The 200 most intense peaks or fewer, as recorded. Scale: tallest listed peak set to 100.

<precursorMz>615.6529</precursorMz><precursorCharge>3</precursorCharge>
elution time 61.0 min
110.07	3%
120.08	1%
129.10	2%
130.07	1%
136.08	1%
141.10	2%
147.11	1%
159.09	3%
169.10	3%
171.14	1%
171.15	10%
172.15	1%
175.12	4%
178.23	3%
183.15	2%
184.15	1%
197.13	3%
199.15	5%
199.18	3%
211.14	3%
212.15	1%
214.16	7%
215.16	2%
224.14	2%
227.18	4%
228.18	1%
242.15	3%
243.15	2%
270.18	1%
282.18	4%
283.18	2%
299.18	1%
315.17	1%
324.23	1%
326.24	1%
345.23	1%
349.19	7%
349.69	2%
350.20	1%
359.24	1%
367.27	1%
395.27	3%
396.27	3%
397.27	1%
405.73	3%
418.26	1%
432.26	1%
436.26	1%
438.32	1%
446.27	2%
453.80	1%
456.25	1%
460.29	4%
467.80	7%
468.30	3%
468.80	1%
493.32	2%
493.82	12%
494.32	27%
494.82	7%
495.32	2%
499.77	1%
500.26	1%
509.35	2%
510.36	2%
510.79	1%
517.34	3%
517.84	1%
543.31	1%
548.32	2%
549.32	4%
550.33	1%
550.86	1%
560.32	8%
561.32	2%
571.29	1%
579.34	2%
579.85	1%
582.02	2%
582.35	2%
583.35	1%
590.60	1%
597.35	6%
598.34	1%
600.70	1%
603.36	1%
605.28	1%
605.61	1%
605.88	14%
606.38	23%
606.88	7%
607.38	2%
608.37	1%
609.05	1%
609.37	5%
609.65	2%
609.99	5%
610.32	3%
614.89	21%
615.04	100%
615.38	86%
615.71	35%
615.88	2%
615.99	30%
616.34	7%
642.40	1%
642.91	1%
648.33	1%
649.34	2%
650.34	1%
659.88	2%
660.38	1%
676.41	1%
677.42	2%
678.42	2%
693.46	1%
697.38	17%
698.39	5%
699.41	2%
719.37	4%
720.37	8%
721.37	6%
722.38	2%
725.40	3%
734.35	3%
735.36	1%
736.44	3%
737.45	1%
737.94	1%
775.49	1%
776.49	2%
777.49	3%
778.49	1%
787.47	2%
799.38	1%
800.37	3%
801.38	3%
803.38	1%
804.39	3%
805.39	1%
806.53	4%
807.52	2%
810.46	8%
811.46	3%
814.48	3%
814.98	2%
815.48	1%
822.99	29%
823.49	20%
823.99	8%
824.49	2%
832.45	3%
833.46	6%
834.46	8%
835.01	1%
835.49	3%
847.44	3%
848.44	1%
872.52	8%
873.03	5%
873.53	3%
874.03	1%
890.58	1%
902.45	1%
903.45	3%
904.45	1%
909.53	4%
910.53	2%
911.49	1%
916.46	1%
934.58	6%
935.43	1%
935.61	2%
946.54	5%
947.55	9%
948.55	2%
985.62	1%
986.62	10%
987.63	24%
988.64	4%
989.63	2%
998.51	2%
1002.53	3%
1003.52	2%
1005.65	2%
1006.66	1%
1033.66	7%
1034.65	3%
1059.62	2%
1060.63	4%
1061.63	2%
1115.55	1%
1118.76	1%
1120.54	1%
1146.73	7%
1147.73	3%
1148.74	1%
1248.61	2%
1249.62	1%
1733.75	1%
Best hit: ARVDEYLSWQHTALR, probability 90%
Modifications: none
Formula: C82H125N25O24
Calculated mass: 1843.9329 Da
Matched intensity: 5%
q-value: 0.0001
Residues the ladder does not order: A1-E5, A13-L14
Matched peaks: 110.07 (immonium H), 136.08 (immonium Y), 159.09 (immonium W), 175.12 (y1+), 299.18 (y5++), 359.24 (y3+), 456.25 (y7++), 460.29 (y4+), 499.77 (y8++), 571.29 (b5+), 579.34 (y5-H2O+), 597.35 (y5+), 609.65 (precursor-H2O+++), 725.40 (y6+), 734.35 (b6+), 735.36 (b6+ M+1), 847.44 (b7+), 848.44 (b7+ M+1), 911.49 (y7+), 916.46 (b8-H2O+), 998.51 (y8+), 1120.54 (b9+), 1248.61 (b10+), 1249.62 (b10+ M+1)
Likely also present: VVAVRPAIQVLHNTGLR (3+), giving 199.15 (b2+), 270.18 (b3+), 345.23 (y3+), 446.27 (y4+), 560.32 (y5+), 697.38 (y6+), 806.53 (b8+), 810.46 (y7+), 909.53 (y8+), 934.58 (b9+), 1033.66 (b10+), 1146.73 (b11+)

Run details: Proteolysis was carried out with trypsin. The instrument was Orbitrap Fusion Lumos, and the fragmentation method was HCD.